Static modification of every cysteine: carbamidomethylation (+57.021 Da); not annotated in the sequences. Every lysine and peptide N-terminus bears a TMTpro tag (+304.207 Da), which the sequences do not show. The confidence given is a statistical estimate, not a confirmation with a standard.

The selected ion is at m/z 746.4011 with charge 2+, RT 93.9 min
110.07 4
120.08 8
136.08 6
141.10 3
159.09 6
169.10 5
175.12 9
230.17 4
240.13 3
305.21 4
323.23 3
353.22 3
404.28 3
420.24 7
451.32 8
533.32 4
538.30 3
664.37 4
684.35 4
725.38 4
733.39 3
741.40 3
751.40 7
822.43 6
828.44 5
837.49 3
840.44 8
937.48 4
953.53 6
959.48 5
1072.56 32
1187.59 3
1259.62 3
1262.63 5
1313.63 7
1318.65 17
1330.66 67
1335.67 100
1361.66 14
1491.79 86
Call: DLMSWIN[-17.0265]GIR (0.70); else other (0.30)
Ions assigned:
175.12 y1
741.40 y6
828.44 y7
959.48 y8
1072.56 y9
420.24 b1
533.32 b2
664.37 b3
751.40 b4
937.48 b5
538.30 y5-NH3
733.39 b4-H2O
1491.79 precursor
159.09 immonium W
305.21 cleaved tag

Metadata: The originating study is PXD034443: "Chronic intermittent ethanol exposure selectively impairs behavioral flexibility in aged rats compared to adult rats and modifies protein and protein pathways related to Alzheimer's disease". The sample originates from Rattus norvegicus. Proteolysis was carried out with trypsin. Data acquired on Q Exactive HF.